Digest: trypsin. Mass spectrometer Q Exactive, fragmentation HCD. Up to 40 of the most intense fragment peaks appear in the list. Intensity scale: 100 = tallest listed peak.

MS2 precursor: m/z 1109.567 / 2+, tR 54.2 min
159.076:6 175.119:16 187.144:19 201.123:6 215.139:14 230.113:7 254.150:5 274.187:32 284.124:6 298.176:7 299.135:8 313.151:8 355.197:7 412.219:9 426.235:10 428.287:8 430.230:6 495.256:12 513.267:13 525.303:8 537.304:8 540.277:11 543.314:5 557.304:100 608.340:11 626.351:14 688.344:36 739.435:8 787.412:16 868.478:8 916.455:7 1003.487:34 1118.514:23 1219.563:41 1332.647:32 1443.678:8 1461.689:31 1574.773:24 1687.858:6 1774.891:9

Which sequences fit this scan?
TITGASLLELTDSEVMPGEVR, 0.99

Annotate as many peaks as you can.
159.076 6 TG internal
175.119 16 y1
187.144 19 a2
201.123 6 SL internal
215.139 14 b2
230.113 7 TGA internal
254.150 5 ?
274.187 32 y2
284.124 6 PGE internal
298.176 7 b3-H2O
299.135 8 ?
313.151 8 ?
355.197 7 b4-H2O
412.219 9 ?
426.235 10 b5-H2O
428.287 8 ?
430.230 6 ?
495.256 12 ?
513.267 13 b6-H2O
525.303 8 ?
537.304 8 ?
540.277 11 y5-NH3
543.314 5 ?
557.304 100 y5
608.340 11 ?
626.351 14 b7-H2O
688.344 36 y6
739.435 8 b8-H2O
787.412 16 y7
868.478 8 b9-H2O
916.455 7 y8
1003.487 34 y9
1118.514 23 y10
1219.563 41 y11
1332.647 32 y12
1443.678 8 y13-H2O
1461.689 31 y13
1574.773 24 y14
1687.858 6 y15
1774.891 9 y16